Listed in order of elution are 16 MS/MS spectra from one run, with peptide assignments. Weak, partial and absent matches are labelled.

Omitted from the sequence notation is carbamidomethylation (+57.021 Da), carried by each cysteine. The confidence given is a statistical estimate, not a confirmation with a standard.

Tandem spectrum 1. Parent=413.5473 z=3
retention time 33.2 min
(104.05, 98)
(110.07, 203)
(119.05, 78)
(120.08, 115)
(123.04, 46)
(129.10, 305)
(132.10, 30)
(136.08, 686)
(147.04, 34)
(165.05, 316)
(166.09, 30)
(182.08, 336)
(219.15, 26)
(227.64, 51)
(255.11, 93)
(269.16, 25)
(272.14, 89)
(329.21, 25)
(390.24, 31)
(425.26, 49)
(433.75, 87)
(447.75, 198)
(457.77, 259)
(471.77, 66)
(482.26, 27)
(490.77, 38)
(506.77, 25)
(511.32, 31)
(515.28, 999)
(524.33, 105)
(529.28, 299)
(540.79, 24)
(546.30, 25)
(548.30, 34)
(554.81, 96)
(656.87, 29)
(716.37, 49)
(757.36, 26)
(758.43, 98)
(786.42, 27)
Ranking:
1. DRPIGGR(me2)GGYY (doubtful)
Annotated peaks:
Imm-Y	136.08
y1	182.08
b10++	529.28
b9++	447.75
b2-NH3	255.11
b2	272.14
y7	757.36

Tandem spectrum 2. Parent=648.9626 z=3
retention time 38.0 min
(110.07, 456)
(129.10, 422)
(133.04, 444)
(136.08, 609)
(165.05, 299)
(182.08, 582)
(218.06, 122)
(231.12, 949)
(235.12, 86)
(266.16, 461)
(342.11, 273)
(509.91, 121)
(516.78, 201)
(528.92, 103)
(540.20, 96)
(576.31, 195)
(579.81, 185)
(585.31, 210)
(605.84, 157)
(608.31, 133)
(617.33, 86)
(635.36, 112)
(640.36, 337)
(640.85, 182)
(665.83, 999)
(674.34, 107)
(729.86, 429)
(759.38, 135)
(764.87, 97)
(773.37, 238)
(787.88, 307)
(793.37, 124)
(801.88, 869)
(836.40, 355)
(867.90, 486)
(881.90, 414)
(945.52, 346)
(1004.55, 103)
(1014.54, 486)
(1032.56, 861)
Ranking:
1. STSRLRTAPGMGDQSGCY picked at isotope +1 (fairly confident)
Share of listed intensity explained: 41%
Order not shown by the fragments: S1-M11
Annotated peaks:
b13++	665.83
b16++	801.88
Imm-Y	136.08
y1	182.08
Imm-C(cam)	133.04
b14++	729.86
b17++	881.90
y2	342.11
b15++	773.37
b11++	579.81
b12++	608.31
b16-NH3++	793.37
b15-NH3++	764.87

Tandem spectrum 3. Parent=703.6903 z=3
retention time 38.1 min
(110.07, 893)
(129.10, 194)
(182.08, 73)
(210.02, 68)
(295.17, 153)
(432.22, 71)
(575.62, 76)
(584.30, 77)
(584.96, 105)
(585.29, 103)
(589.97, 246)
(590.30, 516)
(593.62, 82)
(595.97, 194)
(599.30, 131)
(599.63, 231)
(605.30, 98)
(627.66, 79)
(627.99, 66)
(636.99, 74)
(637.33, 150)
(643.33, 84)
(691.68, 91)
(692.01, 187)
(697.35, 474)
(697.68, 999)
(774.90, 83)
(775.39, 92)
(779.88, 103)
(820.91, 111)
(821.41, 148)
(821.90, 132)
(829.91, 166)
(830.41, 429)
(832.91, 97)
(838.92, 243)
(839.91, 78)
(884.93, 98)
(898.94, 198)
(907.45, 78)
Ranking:
1. QSTKDSSKRICVANTHLY picked at isotope +1 (tentative)
Annotated peaks:
parent-NH3+++	697.68
Imm-H	110.07
parent-H2O+++	697.35
b15-NH3++	830.41
b15++	838.92
b16-NH3++	898.94
b15-H2O++	829.91
y2	295.17
b14-NH3++	779.88
y13++ M+1	775.39
y13++	774.90
b16++	907.45
y1	182.08
y3	432.22

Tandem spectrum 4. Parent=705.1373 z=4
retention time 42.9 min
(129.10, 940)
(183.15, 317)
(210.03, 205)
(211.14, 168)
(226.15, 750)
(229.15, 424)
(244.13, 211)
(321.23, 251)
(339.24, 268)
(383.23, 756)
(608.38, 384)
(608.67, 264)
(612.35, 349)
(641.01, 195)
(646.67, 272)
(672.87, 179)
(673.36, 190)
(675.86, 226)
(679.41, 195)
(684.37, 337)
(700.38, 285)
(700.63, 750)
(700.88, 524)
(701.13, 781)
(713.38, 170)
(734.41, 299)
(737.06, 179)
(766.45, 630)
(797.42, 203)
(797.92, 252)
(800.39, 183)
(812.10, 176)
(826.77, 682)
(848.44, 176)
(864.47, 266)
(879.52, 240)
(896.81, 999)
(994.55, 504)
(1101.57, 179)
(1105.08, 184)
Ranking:
1. KPLPGRTAASGAAGDKDTKDISAPKPGPL picked at isotope +1 (fairly confident)
Share of listed intensity explained: 80%
Order not shown by the fragments: P4-D15, K16-D17, T18-K19, P24-K25, P26-G27, P28-L29
Annotated peaks:
y28+++	896.81
parent-NH3++++ M+2	701.13
y4	383.23
b2	226.15
parent-NH3++++	700.63
y26+++	826.77
y8	766.45
parent-NH3++++ M+1	700.88
y10	994.55
y2	229.15
y6	608.38
y12++	612.35
b21+++	684.37
parent-H2O++++	700.38
b20+++	646.67
b3	339.24
y27+++	864.47
b17++ M+1	797.92
b3-H2O	321.23
y9	879.52
b15++	675.86
int(DK)	244.13
b17++	797.42
y7	679.41
b23++	1105.08
y28++++	672.87
b23+++	737.06
b25+++	812.10
b22+++	713.38
y2-H2O	211.14

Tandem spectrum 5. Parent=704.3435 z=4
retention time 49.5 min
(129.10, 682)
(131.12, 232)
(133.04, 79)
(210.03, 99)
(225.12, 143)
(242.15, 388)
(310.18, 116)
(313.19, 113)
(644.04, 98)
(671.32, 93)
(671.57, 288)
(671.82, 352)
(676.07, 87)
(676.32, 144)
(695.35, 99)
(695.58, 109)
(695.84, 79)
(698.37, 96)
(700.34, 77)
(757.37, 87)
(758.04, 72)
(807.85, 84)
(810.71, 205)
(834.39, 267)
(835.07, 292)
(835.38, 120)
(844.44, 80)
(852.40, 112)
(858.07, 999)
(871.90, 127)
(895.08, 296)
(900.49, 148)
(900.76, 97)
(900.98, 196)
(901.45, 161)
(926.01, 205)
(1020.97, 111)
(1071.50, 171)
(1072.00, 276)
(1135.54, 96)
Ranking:
1. IQAACKTGQIKEVERICRESNCY picked at isotope +1 (fairly confident)
Share of listed intensity explained: 43%
Order not shown by the fragments: G8-I10, E12-Y23
Annotated peaks:
y21+++	858.07
b2	242.15
y17++ M+1	1072.00
y20+++	834.39
y19+++	810.71
y17++	1071.50
b2-NH3	225.12
y13++	871.90
b3	313.19
y16++	1020.97
y22+++	900.76
y18++	1135.54
y18+++	757.37
y12++	807.85
Imm-C(cam)	133.04

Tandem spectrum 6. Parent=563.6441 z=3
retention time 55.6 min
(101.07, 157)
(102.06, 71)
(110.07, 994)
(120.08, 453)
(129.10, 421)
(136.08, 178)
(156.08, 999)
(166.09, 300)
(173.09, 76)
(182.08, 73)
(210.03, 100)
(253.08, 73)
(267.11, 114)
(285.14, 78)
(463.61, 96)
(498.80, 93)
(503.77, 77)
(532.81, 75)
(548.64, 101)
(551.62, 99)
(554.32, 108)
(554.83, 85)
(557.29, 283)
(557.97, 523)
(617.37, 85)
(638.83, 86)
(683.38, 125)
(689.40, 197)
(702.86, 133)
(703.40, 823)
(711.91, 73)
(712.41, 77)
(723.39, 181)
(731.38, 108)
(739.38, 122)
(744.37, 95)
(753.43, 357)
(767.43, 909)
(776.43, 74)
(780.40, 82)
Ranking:
1. ANDRLLPQRVLEQH (fairly confident)
Error: -0.8 ppm
Share of listed intensity explained: 54%
Peptide ends: one end was not made by the enzyme
Order not shown by the fragments: A1-D3, R4-L6, P7-R9, V10-E12
Annotated peaks:
y1	156.08
Imm-H	110.07
b13++	767.43
b12++	703.40
parent-NH3+++	557.97
Imm-Q	101.07
b6	683.38
y2-NH3	267.11
y11+++	463.61
y8++	503.77
b9++	532.81
Imm-E	102.06

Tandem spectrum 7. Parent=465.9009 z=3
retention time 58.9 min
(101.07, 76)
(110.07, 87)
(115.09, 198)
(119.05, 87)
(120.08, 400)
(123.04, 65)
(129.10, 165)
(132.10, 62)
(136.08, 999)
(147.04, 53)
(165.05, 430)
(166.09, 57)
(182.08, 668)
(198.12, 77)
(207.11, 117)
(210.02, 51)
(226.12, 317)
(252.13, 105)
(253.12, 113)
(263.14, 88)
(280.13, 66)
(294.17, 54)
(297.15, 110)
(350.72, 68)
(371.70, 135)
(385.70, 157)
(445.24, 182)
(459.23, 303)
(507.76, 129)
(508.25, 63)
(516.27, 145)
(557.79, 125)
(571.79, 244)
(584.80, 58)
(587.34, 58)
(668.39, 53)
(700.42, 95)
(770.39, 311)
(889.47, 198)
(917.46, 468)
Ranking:
1. AYLREHFPQAY picked at isotope +1 (confident)
Share of listed intensity explained: 66%
Order not shown by the fragments: A1-H6
Annotated peaks:
Imm-Y	136.08
y1	182.08
b7	917.46
Imm-F	120.08
int(PQ)	226.12
b6	770.39
b7++	459.23
b9++	571.79
a7	889.47
b6++	385.70
b8++	507.76
a2	207.11
y2	253.12
int(PQA)	297.15
Imm-H	110.07
int(PQ-CO)	198.12
Imm-Q	101.07

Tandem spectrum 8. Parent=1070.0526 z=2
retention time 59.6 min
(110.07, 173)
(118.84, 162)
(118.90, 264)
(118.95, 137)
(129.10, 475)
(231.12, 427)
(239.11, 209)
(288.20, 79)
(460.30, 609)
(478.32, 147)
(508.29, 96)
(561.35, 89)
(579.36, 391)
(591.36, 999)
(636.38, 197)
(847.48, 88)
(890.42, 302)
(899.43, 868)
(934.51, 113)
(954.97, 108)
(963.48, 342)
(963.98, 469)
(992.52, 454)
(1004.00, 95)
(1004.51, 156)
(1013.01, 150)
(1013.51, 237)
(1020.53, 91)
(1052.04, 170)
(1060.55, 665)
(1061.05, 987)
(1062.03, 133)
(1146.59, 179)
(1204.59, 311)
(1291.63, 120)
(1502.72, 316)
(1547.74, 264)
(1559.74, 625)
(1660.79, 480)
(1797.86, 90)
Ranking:
1. VLKHTGPNSPDTANDGFVRL picked at isotope +1 (confident)
Share of listed intensity explained: 80%
Order not shown by the fragments: V1-L2, P7-N8, P10-D11, T12-D15, G16-V18
Annotated peaks:
y5	591.36
parent-NH3++	1061.05
y17++	899.43
parent-H2O++	1060.55
y15	1559.74
b4-H2O	460.30
y16	1660.79
y18++ M+1	963.98
y9	992.52
b5	579.36
y18++	963.48
y14	1502.72
y11	1204.59
y17-H2O++	890.42
b15	1547.74
int(HT)	239.11
b6	636.38
b11	1146.59
Imm-H	110.07
b19++ M+1	1004.51
y12	1291.63
b9	934.51
y18-NH3++	954.97
b19++	1004.00
y17	1797.86
b5-H2O	561.35
b8	847.48
y2	288.20

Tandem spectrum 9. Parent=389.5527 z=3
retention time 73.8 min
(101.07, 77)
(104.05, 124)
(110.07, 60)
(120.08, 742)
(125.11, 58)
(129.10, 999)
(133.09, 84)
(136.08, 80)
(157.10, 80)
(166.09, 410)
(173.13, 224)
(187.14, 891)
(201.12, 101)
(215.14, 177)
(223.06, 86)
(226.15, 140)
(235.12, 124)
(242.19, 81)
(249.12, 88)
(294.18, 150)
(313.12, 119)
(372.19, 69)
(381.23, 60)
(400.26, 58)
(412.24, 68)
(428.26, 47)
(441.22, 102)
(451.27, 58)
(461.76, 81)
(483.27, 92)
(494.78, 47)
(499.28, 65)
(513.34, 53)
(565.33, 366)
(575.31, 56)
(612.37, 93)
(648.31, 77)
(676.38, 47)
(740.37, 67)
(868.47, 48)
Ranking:
1. LSPKWIKM(ox)F picked at isotope +1 (confident)
Share of listed intensity explained: 35%
Order not shown by the fragments: L1-S2, W5-I6
Annotated peaks:
Imm-F	120.08
y1	166.09
a2	173.13
Imm-M	104.05
y2	313.12
y3	441.22
b2	201.12
y7++	483.27
y2-CH4SO	249.12
y5	740.37
y7-CH4SO++	451.27
y6	868.47
y5-CH4SO	676.38
int(KWI)	428.26

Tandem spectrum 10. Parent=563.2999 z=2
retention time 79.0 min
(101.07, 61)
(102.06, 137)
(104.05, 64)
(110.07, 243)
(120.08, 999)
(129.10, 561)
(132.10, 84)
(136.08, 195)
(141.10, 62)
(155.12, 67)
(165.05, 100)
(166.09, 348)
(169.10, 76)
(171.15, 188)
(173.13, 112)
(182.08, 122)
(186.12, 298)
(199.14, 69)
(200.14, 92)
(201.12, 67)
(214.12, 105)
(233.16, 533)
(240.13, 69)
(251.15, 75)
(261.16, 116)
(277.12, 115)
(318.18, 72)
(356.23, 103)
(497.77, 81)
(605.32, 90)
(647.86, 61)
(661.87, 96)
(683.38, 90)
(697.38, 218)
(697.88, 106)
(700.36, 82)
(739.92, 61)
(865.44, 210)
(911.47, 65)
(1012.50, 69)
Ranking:
1. INNTKEFIF (tentative)
Annotated peaks:
Imm-F	120.08
y1	166.09
Imm-E	102.06
y2-H2O	261.16
a2	200.14
y5	683.38
b6	700.36
y8	1012.50

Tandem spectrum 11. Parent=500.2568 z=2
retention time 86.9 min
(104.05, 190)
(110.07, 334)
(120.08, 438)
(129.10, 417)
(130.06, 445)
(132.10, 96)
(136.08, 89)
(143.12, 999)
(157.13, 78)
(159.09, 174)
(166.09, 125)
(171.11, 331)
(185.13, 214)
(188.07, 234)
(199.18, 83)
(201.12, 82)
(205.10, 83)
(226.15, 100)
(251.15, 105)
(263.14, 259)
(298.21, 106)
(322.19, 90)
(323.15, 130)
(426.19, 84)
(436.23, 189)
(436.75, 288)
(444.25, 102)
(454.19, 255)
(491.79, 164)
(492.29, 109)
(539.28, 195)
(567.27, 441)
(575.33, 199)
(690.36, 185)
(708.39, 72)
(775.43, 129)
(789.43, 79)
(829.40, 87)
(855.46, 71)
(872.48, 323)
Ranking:
1. AVMNAHLPF (doubtful)
Annotated peaks:
a2	143.12
Imm-F	120.08
Imm-H	110.07
b2	171.11
y2	263.14
int(MNAH)	454.19
Imm-M	104.05
int(NAHL)	436.23
int(NAH)	323.15
y1	166.09
int(AHL)	322.19
y7	829.40

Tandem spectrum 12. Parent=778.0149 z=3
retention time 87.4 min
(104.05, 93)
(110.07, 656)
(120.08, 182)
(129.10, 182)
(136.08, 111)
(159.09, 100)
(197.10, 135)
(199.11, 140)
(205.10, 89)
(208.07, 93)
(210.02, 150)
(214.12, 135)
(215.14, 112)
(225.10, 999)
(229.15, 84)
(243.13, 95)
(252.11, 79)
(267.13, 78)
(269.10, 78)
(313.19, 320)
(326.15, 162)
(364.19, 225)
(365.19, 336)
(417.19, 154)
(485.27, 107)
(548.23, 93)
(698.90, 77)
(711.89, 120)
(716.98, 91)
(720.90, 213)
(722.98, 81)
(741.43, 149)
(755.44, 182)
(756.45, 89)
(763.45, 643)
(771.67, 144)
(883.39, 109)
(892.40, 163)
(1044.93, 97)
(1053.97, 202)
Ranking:
1. SHTNAALEEVSRCVNDMHNF picked at isotope +1 (tentative)
Annotated peaks:
b2	225.10
Imm-H	110.07
y18++	1053.97
Imm-F	120.08
b16++	892.40
b3	326.15
y3	417.19
parent-H2O+++	771.67
a2	197.10
int(VN)	214.12
int(LE-CO)	215.14
b16-H2O++	883.39
int(LE)	243.13
y4	548.23
Imm-M	104.05
int(HN)	252.11
int(MH)	269.10

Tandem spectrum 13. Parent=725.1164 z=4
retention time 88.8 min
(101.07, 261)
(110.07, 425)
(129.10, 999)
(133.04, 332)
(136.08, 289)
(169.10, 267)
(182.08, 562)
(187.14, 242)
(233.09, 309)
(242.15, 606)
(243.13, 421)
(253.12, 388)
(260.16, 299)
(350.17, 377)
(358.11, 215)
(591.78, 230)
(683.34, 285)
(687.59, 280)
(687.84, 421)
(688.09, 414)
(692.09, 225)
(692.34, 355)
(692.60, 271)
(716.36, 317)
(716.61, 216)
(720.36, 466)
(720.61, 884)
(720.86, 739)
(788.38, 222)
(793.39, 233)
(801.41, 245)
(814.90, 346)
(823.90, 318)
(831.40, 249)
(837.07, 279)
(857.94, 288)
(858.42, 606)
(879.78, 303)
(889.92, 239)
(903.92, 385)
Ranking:
1. EMDLKDLEAHIDSANKNRDEAIKQL picked at isotope +1 (tentative)
Annotated peaks:
parent-NH3++++	720.61
parent-NH3++++ M+1	720.86
y2-H2O	242.15
parent-H2O++++	720.36
Imm-H	110.07
y2-NH3	243.13
a2	233.09
b23+++	879.78
y2	260.16
b22+++	837.07
Imm-Q	101.07
y14++	801.41
b10++	591.78
b3-H2O	358.11

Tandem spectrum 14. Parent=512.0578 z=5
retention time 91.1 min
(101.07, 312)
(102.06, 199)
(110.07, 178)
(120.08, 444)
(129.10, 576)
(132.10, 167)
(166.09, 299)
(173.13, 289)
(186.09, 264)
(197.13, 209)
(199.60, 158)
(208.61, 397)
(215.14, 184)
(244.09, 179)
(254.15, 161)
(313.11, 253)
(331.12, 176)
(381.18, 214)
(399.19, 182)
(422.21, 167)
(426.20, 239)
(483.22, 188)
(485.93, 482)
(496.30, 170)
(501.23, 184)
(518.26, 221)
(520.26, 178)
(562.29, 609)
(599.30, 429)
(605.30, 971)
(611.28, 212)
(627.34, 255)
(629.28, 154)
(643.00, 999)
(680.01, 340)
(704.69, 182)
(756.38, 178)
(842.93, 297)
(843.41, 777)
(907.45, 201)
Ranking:
1. QDSIGQLENDLRNTKSEMARHL picked at isotope +1 (confident)
Share of listed intensity explained: 65%
Order not shown by the fragments: Q1-D2, N9-D10, L11-K15, A19-H21
Annotated peaks:
y16+++	643.00
y15+++	605.30
y7	843.41
y14+++	562.29
y12+++	485.93
a1	101.07
y14++	842.93
int(GQ)	186.09
y5	627.34
b3-H2O	313.11
b4-H2O	426.20
b6-H2O	611.28
y15++	907.45
Imm-E	102.06
b5-H2O	483.22
b5	501.23
y18+++	704.69
b2	244.09
Imm-H	110.07
y6	756.38
b3	331.12
y4	496.30
y7++	422.21
y1	132.10
b6	629.28

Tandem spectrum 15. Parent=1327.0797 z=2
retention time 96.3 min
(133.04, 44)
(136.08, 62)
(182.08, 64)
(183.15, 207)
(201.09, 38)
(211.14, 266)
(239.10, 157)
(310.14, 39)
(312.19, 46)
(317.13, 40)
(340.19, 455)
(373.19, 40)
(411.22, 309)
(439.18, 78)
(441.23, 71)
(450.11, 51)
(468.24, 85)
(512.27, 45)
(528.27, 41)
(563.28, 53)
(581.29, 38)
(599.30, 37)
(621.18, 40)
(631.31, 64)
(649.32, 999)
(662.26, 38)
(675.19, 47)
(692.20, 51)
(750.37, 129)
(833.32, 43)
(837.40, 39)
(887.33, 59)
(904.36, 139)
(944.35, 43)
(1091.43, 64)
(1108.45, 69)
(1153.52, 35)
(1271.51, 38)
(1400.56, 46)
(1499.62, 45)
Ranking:
1. VICCEGNAGFYEVGCVSTPLEAGY picked at isotope +1 (confident)
Share of listed intensity explained: 91%
Order not shown by the fragments: V1-C3, C4-E5, G6-N7, G9-F10, G14-V16, P19-L20
Annotated peaks:
y6	649.32
int(PLE)	340.19
int(PLEA)	411.22
int(PL)	211.14
int(PL-CO)	183.15
y2	239.10
b8	904.36
y7	750.37
int(PLEAG)	468.24
y4	439.18
int(TPLE)	441.23
b10	1108.45
b10-NH3	1091.43
y1	182.08
y6-H2O	631.31
Imm-Y	136.08
b8-NH3	887.33
int(CCE)	450.11
b12	1400.56
int(TPL)	312.19
b13	1499.62
Imm-C(cam)	133.04
b7	833.32
b3	373.19
int(VGC)	317.13
y8	837.40
y3	310.14
b11	1271.51
b5	662.26
int(EA)	201.09
y11	1153.52

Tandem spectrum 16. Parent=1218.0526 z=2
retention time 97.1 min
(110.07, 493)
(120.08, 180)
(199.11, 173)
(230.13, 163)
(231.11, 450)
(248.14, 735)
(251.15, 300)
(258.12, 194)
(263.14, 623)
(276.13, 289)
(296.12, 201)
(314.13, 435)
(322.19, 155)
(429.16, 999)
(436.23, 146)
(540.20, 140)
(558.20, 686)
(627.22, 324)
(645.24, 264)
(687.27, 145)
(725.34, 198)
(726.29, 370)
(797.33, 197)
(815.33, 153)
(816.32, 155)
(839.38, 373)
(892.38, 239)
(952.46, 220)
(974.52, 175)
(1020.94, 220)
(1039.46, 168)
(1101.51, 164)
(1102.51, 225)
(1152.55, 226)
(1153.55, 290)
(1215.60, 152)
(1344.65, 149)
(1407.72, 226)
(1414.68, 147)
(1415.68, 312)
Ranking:
1. QFPTDDESVAEIN(deam)GTMNAHLPF picked at isotope +1 (leaning)
2. QFPTDDESVAEINGTMNAHLPF picked at isotope +2 (doubtful)
3. QFPTDDESVAEINGTMN(deam)AHLPF picked at isotope +1 (doubtful)
The extra dalton could be deamidation or an isotope peak.
Annotated peaks (first sequence):
a2	248.14
y2	263.14
Imm-H	110.07
y13	1415.68
b2	276.13
y10	1102.51
b19-H2O++	1020.94
b2-H2O	258.12
Imm-F	120.08
b7-NH3	816.32
b7-H2O	815.33
y11	1215.60
y12	1344.65
b6-NH3	687.27

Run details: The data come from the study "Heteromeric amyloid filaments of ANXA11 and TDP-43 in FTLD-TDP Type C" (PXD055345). The sample analysed here came from Homo sapiens. Sample details: material: prefrontal cortex, sarkosyl-insoluble filament extract; clinical group: FTLD-TDP type C; extract: sarkosyl-insoluble, chymotrypsin digest; fraction: 4. Digested with chymotrypsin. Peptides were fragmented with HCD and the spectra were recorded on Q Exactive Plus.